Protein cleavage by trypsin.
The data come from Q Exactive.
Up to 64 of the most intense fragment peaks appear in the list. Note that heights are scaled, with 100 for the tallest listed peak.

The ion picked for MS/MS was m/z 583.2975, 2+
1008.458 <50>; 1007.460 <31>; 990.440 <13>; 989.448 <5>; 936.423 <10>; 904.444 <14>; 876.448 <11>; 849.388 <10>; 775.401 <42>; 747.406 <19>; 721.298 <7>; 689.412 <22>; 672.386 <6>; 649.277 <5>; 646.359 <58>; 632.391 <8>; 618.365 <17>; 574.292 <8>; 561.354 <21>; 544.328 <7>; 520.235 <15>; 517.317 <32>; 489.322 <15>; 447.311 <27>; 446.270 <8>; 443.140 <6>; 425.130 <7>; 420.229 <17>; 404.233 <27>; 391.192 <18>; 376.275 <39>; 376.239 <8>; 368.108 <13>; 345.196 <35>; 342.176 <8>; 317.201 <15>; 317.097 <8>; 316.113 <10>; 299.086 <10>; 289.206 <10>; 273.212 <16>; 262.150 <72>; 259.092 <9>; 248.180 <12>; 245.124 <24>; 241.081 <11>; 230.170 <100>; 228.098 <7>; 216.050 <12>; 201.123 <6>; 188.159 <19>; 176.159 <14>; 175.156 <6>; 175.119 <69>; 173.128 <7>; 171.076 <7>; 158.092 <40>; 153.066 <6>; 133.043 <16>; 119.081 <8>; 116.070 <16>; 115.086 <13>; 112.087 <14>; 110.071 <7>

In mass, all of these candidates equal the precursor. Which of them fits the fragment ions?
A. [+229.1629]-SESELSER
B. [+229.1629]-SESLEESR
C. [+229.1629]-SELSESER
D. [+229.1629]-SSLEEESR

D. Matched b and y ions per candidate: 5 for A, 9 for B, 7 for C and 12 for D.

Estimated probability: 99%
Interpreted peaks:
175.119,y1
262.150,y2
391.192,y3
520.235,y4
649.277,y5
849.388,y7
317.201,b1
404.233,b2
517.317,b3
646.359,b4
775.401,b5
904.444,b6
158.092,y1-17
245.124,y2-17
289.206,a1
376.239,a2
489.322,a3
618.365,a4
747.406,a5
876.448,a6
574.292,precursor-18^2+
173.128,internal SL-28
201.123,internal SL
241.081,internal EE-18
259.092,internal EE
112.087,Imm-R-17
230.170,cleaved tag